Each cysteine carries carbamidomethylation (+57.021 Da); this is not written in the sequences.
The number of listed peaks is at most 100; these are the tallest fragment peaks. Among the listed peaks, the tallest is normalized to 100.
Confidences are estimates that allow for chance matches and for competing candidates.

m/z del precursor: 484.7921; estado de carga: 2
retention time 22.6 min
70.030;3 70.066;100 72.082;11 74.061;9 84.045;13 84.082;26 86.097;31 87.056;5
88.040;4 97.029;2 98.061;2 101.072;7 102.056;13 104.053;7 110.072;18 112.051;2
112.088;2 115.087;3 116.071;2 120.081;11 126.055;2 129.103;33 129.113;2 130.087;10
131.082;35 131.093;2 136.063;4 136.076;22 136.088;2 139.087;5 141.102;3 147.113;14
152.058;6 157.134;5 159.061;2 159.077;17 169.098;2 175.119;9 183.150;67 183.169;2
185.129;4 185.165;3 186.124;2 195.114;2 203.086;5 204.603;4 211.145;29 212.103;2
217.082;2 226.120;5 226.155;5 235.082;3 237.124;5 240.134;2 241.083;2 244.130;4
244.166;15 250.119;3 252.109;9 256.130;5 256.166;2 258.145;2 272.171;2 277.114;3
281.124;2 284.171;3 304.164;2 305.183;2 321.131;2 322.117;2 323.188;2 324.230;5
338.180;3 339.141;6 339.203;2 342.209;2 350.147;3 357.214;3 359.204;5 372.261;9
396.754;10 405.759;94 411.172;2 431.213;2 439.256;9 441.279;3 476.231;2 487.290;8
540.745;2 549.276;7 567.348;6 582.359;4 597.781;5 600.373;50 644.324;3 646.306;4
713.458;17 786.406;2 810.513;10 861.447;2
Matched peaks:
70.07  Imm-P
84.08  Imm-K-NH3
86.10  Imm-L/I
88.04  Imm-D
129.10  y1-H2O
130.09  y1-NH3
131.08  a2
141.10  int. AP-CO
147.11  y1
159.08  b2
169.10  int. AP
183.15  int. PI-CO
211.15  int. PI
226.16  y2-H2O
244.13  int. DK
244.17  y2
256.13  b3
324.23  int. PIL
357.21  int. LDK
372.26  y3
396.75  y7-H2O 2+
405.76  y7 2+
439.26  int. PILD
441.28  y8 2+
487.29  y4
567.35  int. PILDK
582.36  y5-H2O
600.37  y5
713.46  y6
810.51  y7
Proposed peptide: SAPILDKPK
Match confidence: near certain, 99%
PTMs: none
Chemical formula: C44H77N11O13
Theoretical neutral mass: 967.5702 Da
Precursor mass error: -0.6 ppm
Explained intensity: 68%
Backbone bonds with an ion: 8 of 8
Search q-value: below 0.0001
Protein: WAS/WASL-interacting protein family member 1 (WIPF1, O43516)
Taxon: Homo sapiens
Order not shown by the fragments: none

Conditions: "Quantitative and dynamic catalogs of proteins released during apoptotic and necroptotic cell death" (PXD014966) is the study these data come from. The sample was taken from Homo sapiens. Sample details: treatment: vehicle (DMSO); time: 7 h; method: label-free. Enzyme used for proteolysis: trypsin. Ions fragmented via HCD.